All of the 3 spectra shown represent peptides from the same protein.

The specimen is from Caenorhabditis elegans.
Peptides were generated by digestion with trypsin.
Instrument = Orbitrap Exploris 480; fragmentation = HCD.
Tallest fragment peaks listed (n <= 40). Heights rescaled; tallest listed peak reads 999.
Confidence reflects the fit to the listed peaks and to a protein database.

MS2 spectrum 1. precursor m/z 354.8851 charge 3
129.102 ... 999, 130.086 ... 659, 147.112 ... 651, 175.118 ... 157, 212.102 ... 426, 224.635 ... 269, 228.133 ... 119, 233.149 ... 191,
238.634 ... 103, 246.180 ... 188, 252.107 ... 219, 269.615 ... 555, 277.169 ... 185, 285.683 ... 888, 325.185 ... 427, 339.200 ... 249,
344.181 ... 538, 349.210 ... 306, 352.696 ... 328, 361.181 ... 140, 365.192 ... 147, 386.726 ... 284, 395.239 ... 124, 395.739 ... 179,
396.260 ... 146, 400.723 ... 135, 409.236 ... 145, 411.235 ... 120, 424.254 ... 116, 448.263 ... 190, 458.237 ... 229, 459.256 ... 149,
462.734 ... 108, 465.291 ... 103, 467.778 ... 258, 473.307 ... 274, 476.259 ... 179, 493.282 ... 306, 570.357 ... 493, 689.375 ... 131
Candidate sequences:
  KLNHPNIVK (confidence 0.99)
Fragment annotation:
129.102 ... 999 "y1-H2O", 130.086 ... 659 "y1-NH3", 147.112 ... 651 "y1", 175.118 ... 157 "none", 212.102 ... 426 "internal PN", 224.635 ... 269 "none", 228.133 ... 119 "internal LN", 233.149 ... 191 "none",
238.634 ... 103 "b4-NH3(2+)", 246.180 ... 188 "y2", 252.107 ... 219 "internal NH", 269.615 ... 555 "none", 277.169 ... 185 "y5-NH3(2+)", 285.683 ... 888 "y5(2+)", 325.185 ... 427 "internal PNI", 339.200 ... 249 "b3-NH3",
344.181 ... 538 "b6-NH3(2+)", 349.210 ... 306 "p-NH3(3+)", 352.696 ... 328 "b6(2+)", 361.181 ... 140 "none", 365.192 ... 147 "internal LNH", 386.726 ... 284 "none", 395.239 ... 124 "none", 395.739 ... 179 "none",
396.260 ... 146 "none", 400.723 ... 135 "b7-NH3(2+)", 409.236 ... 145 "b7(2+)", 411.235 ... 120 "y7(2+)", 424.254 ... 116 "internal PNIV", 448.263 ... 190 "none", 458.237 ... 229 "none", 459.256 ... 149 "y8-NH3(2+)",
462.734 ... 108 "none", 465.291 ... 103 "a4", 467.778 ... 258 "y8(2+)", 473.307 ... 274 "y4", 476.259 ... 179 "b4-NH3", 493.282 ... 306 "b4", 570.357 ... 493 "y5", 689.375 ... 131 "none"

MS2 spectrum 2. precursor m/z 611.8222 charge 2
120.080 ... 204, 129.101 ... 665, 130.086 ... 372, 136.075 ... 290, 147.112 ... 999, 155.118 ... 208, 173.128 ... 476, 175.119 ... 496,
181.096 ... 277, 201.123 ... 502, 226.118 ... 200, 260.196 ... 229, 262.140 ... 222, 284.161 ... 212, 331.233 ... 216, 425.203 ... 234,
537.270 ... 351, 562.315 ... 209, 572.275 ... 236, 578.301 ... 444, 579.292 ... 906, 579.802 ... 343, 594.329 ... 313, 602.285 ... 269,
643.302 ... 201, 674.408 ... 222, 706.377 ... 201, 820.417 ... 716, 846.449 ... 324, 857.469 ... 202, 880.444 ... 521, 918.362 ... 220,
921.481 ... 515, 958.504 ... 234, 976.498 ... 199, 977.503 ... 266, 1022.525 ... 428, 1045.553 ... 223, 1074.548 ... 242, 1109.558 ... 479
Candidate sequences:
  LSTTNEM[Oxidation]VAIK (confidence 0.99)
Fragment annotation:
120.080 ... 204 "none", 129.101 ... 665 "y1-H2O", 130.086 ... 372 "y1-NH3", 136.075 ... 290 "none", 147.112 ... 999 "y1", 155.118 ... 208 "none", 173.128 ... 476 "a2", 175.119 ... 496 "none",
181.096 ... 277 "none", 201.123 ... 502 "b2", 226.118 ... 200 "none", 260.196 ... 229 "y2", 262.140 ... 222 "none", 284.161 ... 212 "b3-H2O", 331.233 ... 216 "y3", 425.203 ... 234 "none",
537.270 ... 351 "none", 562.315 ... 209 "none", 572.275 ... 236 "none", 578.301 ... 444 "none", 579.292 ... 906 "none", 579.802 ... 343 "none", 594.329 ... 313 "none", 602.285 ... 269 "none",
643.302 ... 201 "none", 674.408 ... 222 "none", 706.377 ... 201 "y6", 820.417 ... 716 "y7", 846.449 ... 324 "none", 857.469 ... 202 "y8-CH4SO", 880.444 ... 521 "none", 918.362 ... 220 "none",
921.481 ... 515 "y8", 958.504 ... 234 "none", 976.498 ... 199 "none", 977.503 ... 266 "none", 1022.525 ... 428 "y9", 1045.553 ... 223 "y10-CH4SO", 1074.548 ... 242 "none", 1109.558 ... 479 "y10"

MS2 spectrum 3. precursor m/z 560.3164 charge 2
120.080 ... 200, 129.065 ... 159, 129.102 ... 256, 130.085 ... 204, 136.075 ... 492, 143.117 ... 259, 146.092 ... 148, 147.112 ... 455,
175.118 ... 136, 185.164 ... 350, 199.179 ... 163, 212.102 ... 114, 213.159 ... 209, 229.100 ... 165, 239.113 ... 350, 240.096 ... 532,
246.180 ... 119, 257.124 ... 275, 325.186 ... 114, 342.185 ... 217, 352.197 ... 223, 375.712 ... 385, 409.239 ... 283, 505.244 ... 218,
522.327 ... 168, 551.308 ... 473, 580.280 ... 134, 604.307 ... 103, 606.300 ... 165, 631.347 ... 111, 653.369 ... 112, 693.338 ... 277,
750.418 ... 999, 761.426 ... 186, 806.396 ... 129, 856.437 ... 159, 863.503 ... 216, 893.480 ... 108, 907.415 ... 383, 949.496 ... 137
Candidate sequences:
  QQIPMIYVK (confidence 0.99)
Fragment annotation:
120.080 ... 200 "none", 129.065 ... 159 "none", 129.102 ... 256 "y1-H2O", 130.085 ... 204 "y1-NH3", 136.075 ... 492 "imm Y", 143.117 ... 259 "none", 146.092 ... 148 "none", 147.112 ... 455 "y1",
175.118 ... 136 "none", 185.164 ... 350 "none", 199.179 ... 163 "none", 212.102 ... 114 "none", 213.159 ... 209 "none", 229.100 ... 165 "internal PM", 239.113 ... 350 "b2-H2O", 240.096 ... 532 "b2-NH3",
246.180 ... 119 "y2", 257.124 ... 275 "b2", 325.186 ... 114 "none", 342.185 ... 217 "internal IPM", 352.197 ... 223 "b3-H2O", 375.712 ... 385 "y6(2+)", 409.239 ... 283 "y3", 505.244 ... 218 "internal PMIY",
522.327 ... 168 "y4", 551.308 ... 473 "p-H2O(2+)", 580.280 ... 134 "none", 604.307 ... 103 "none", 606.300 ... 165 "none", 631.347 ... 111 "none", 653.369 ... 112 "y5", 693.338 ... 277 "none",
750.418 ... 999 "y6", 761.426 ... 186 "none", 806.396 ... 129 "none", 856.437 ... 159 "b7-H2O", 863.503 ... 216 "y7", 893.480 ... 108 "none", 907.415 ... 383 "none", 949.496 ... 137 "none"

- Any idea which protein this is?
  Glycogen synthase kinase-3 (gsk-3, Q9U2Q9).

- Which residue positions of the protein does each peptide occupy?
  LSTTNEMVAIK (55-65), KLNHPNIVK (83-91), QQIPMIYVK (131-139).

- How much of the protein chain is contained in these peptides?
  They cover 29 of 362 residues (8%).